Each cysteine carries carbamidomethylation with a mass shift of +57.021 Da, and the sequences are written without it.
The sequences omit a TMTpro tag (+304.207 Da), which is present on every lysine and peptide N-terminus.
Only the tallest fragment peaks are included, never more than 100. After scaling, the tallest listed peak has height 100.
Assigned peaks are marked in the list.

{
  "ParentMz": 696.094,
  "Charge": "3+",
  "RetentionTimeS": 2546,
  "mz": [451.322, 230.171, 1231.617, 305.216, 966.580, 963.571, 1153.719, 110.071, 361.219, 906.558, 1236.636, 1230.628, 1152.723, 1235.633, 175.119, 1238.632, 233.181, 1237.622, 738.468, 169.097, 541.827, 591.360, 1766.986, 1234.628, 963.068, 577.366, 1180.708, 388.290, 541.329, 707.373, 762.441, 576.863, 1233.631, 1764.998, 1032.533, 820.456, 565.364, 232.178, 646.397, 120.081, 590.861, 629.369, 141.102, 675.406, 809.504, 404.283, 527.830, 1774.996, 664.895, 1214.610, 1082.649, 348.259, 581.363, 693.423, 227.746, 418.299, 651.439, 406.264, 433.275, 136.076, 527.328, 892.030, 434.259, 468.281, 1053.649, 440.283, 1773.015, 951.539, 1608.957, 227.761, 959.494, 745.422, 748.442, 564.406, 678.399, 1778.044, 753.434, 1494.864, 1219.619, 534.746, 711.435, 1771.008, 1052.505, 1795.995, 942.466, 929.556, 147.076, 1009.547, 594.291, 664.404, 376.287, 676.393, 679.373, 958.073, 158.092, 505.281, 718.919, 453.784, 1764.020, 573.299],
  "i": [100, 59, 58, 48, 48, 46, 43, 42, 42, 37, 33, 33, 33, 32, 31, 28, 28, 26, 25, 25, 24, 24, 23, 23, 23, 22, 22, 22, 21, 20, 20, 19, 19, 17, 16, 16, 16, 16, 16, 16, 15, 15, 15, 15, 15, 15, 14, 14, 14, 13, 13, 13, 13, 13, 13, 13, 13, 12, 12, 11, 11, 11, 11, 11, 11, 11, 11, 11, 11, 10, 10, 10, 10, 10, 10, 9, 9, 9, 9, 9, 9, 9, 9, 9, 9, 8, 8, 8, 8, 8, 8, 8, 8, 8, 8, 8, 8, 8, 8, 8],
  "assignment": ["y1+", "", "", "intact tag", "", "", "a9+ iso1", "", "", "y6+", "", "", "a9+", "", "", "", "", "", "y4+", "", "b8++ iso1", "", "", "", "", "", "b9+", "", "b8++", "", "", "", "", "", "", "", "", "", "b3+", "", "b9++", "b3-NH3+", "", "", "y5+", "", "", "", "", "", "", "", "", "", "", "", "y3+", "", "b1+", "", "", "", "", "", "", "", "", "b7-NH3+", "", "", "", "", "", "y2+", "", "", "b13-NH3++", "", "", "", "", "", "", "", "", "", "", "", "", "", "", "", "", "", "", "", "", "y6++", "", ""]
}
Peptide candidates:
1. QGRPPGALVPASSLK, 0.99
Elemental formula: C81[13C]14H162N22[15N]4O25
Theoretical neutral mass: 2085.2556 Da
Share of listed intensity explained: 26%
Bond coverage: 9 of 14
Source protein: GAS2-like protein 3 (GAS2L3, Q86XJ1)
Location: 346-360
Measured neutral mass: 2085.260 Da

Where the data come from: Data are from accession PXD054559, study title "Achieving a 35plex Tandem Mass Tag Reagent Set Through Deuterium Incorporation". The biological material was derived from Homo sapiens. Recorded for this sample: material: cells. Protease: trypsin. Fragmented using HCD.